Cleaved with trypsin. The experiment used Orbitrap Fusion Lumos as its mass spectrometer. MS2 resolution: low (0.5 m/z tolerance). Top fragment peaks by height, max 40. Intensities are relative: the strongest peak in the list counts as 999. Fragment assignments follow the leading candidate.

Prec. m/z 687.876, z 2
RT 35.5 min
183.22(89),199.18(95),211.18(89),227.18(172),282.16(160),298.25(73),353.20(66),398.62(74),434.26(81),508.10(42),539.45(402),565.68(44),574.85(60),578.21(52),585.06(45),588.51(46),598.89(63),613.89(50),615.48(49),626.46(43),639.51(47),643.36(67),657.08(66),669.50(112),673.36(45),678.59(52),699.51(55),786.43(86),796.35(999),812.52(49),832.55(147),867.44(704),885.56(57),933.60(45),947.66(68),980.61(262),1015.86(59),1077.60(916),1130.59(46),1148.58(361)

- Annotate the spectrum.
  699.51 → y(5)+
796.35 → y(6)+ +P
867.44 → y(7)+ +A
434.26 → y(7)++
980.61 → y(8)+ +I
1077.60 → y(9)+ +P
539.45 → y(9)++
1148.58 → y(10)+ +A
574.85 → y(10)++
227.18 → b(2)+ +LL
298.25 → b(3)+ +A
1130.59 → y(10)-H2O+
199.18 → a(2)+

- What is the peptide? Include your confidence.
  LLAPIAPYMTER - 0.99

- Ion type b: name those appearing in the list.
  b2 and b3.

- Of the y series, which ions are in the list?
  y5, y6, y7, y8, y9 and y10.